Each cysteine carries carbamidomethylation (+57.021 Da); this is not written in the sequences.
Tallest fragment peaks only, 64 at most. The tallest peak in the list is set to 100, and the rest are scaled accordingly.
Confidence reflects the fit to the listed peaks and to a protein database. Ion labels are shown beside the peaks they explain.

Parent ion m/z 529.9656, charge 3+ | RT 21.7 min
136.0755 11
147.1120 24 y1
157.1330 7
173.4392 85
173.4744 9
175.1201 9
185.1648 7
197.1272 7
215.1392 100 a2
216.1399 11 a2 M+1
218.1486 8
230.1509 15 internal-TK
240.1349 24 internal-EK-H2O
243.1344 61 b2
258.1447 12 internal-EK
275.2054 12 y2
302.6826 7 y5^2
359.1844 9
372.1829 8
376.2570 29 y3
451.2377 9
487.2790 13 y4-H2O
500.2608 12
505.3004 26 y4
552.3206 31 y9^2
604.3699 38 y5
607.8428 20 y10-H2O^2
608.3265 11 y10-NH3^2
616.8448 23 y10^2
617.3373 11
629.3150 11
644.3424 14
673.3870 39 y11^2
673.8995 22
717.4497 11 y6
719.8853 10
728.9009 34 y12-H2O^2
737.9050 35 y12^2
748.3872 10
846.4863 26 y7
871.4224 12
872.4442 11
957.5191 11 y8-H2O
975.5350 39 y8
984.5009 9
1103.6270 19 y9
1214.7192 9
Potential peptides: {"IEIEKEEIVETKK": "99%"}
Theoretical neutral mass: 1586.8767 Da
Error: -1.1 ppm
Intensity explained: 69%
Backbone bonds with an ion: 12 of 12
Protein: Methionine--tRNA ligase (metG, Q8RE57)
Location: 511-523
Protein's organism: Fusobacterium nucleatum

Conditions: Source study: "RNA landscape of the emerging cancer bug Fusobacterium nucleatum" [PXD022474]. Sample source (organism): Fusobacterium nucleatum subsp. nucleatum ATCC 23726. The study maps the RNA landscape of Fusobacterium nucleatum and tests the regulatory sRNA FoxI by proteomics. Total protein or outer membrane fractions were analysed from bacteria carrying an empty vector, a FoxI overexpression plasmid, or a plasmid expressing the mutant FoxI-3C, with a gel region of interest analysed. Digest: trypsin. Precursors were fragmented using HCD; instrument: Orbitrap Fusion.